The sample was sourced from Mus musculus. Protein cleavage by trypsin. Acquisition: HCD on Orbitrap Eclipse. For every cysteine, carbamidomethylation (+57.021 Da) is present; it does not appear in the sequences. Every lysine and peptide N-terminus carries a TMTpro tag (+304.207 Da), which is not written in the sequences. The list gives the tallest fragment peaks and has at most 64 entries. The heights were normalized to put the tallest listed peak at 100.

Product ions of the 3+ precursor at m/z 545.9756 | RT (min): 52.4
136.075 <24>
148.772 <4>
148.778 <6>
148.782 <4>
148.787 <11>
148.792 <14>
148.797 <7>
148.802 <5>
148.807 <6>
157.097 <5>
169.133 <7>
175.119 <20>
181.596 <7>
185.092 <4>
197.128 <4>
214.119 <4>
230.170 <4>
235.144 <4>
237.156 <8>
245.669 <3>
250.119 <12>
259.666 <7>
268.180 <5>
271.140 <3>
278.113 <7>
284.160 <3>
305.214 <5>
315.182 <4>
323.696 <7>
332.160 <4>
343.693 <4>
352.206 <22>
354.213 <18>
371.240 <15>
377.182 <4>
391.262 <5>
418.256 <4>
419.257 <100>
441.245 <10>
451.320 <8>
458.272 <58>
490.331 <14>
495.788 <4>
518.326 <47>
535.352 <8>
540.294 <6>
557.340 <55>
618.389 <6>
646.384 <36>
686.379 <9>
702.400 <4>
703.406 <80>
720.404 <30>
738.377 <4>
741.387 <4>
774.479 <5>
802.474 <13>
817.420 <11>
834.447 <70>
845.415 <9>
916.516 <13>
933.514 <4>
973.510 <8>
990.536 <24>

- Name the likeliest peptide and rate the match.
  NVQGVNYVSPVR (prob. 99%)

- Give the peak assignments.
  * 175.119 = y1
* 371.240 = y3
* 458.272 = y4
* 557.340 = y5
* 720.404 = y6
* 834.447 = y7
* 933.514 = y8
* 990.536 = y9
* 419.257 = b1
* 518.326 = b2
* 646.384 = b3
* 703.406 = b4
* 802.474 = b5
* 916.516 = b6
* 354.213 = y3-NH3
* 441.245 = y4-NH3
* 702.400 = y6-H2O
* 817.420 = y7-NH3
* 973.510 = y9-NH3
* 686.379 = b4-NH3
* 391.262 = a1
* 490.331 = a2
* 618.389 = a3
* 774.479 = a5
* 157.097 = GV internal
* 169.133 = PV-CO internal
* 185.092 = SP internal
* 197.128 = PV internal
* 214.119 = VN internal
* 250.119 = NY-CO internal
* 271.140 = GVN internal
* 278.113 = NY internal
* 284.160 = VSP internal
* 377.182 = VNY internal
* 136.075 = imm(Y)
* 305.214 = intact tag

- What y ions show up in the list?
  y1, y3, y4, y5, y6, y7, y8 and y9.

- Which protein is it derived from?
  Dipeptidyl peptidase 1 (Ctsc, P97821), residues 238 to 249.